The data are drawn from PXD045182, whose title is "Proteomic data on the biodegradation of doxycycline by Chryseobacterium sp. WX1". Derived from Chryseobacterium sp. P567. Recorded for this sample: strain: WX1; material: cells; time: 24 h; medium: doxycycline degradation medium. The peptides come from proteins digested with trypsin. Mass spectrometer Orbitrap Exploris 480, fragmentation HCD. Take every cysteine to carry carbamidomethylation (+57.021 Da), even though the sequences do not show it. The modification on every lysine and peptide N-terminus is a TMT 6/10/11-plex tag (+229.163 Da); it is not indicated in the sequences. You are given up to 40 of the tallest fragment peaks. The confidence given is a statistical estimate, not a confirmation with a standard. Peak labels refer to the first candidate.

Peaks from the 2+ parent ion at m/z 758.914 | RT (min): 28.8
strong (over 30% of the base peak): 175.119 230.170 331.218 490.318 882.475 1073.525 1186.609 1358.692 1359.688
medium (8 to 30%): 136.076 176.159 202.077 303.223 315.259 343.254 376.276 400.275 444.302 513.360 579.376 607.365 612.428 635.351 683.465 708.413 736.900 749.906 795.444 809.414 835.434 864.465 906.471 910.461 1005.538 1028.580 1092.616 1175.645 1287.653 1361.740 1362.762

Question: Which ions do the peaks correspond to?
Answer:
| m/z | ion |
|---|---|
| 136.076 | imm Y |
| 175.119 | y(1) |
| 230.170 | tag ion |
| 303.223 | a(1) |
| 331.218 | b(1) |
| 444.302 | b(2) |
| 579.376 | a(3) |
| 607.365 | b(3) |
| 635.351 | y(5) |
| 708.413 | b(4) |
| 749.906 | precursor-H2O²⁺ |
| 795.444 | b(5) |
| 809.414 | y(7) |
| 864.465 | b(6)-H2O |
| 882.475 | b(6) |
| 910.461 | y(8) |
| 1073.525 | y(9) |
| 1092.616 | b(8) |
| 1186.609 | y(10) |

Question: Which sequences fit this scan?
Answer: TLYTSSPLSYR [very strong]

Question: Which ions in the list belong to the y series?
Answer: y1, y5, y7, y8, y9 and y10.

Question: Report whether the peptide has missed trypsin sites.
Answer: It has none.

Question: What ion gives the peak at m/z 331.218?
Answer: The peak at m/z 331.218 is b(1): the first residue (T), charge 1+.

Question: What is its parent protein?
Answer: NAD(P)/FAD-dependent oxidoreductase (EU348_12930, A0A411DNT7, Chryseobacterium indologenes), residues 421 to 431.